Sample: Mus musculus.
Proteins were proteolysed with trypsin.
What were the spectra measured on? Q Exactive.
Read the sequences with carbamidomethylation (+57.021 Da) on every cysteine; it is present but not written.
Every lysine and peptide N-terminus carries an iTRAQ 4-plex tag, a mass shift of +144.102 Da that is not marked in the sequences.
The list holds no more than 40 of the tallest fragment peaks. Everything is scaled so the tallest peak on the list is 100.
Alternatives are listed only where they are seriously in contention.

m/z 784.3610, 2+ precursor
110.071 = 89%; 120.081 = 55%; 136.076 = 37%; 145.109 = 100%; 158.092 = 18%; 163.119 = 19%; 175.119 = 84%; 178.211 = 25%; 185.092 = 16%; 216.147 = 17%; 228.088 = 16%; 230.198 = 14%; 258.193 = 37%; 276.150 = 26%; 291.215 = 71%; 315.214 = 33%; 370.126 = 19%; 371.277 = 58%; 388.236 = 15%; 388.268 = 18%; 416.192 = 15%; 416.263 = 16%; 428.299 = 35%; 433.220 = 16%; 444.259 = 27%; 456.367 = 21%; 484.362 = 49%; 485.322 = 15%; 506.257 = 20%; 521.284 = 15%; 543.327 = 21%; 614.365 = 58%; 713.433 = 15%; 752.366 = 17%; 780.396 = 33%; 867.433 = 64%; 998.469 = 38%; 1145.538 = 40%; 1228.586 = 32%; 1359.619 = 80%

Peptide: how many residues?
12 residues in total.

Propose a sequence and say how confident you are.
MM(+15.99)FMSSATAFQR
Reliability: probable
Other candidates: M(+15.99)MFMSSATAFQR (unlikely)

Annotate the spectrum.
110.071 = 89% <unknown>; 120.081 = 55% <immonium F>; 136.076 = 37% <unknown>; 145.109 = 100% <cleaved tag>; 158.092 = 18% <y1-NH3>; 163.119 = 19% <unknown>; 175.119 = 84% <y1>; 178.211 = 25% <unknown>; 185.092 = 16% <unknown>; 216.147 = 17% <unknown>; 228.088 = 16% <unknown>; 230.198 = 14% <unknown>; 258.193 = 37% <unknown>; 276.150 = 26% <b1>; 291.215 = 71% <unknown>; 315.214 = 33% <unknown>; 370.126 = 19% <unknown>; 371.277 = 58% <unknown>; 388.236 = 15% <unknown>; 388.268 = 18% <unknown>; 416.192 = 15% <unknown>; 416.263 = 16% <unknown>; 428.299 = 35% <unknown>; 433.220 = 16% <y3-NH3>; 444.259 = 27% <unknown>; 456.367 = 21% <unknown>; 484.362 = 49% <unknown>; 485.322 = 15% <unknown>; 506.257 = 20% <b3-CH4SO>; 521.284 = 15% <y4>; 543.327 = 21% <unknown>; 614.365 = 58% <unknown>; 713.433 = 15% <unknown>; 752.366 = 17% <parent-CH4SO^2>; 780.396 = 33% <y7>; 867.433 = 64% <y8>; 998.469 = 38% <y9>; 1145.538 = 40% <y10>; 1228.586 = 32% <y11-CH4SO>; 1359.619 = 80% <unknown>

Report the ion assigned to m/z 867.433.
Peak m/z 867.433 -> y8: the last 8 residues (SSATAFQR), charge 1+.

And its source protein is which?
Microsomal glutathione S-transferase 1 (Mgst1, Q91VS7), residues 27 to 38.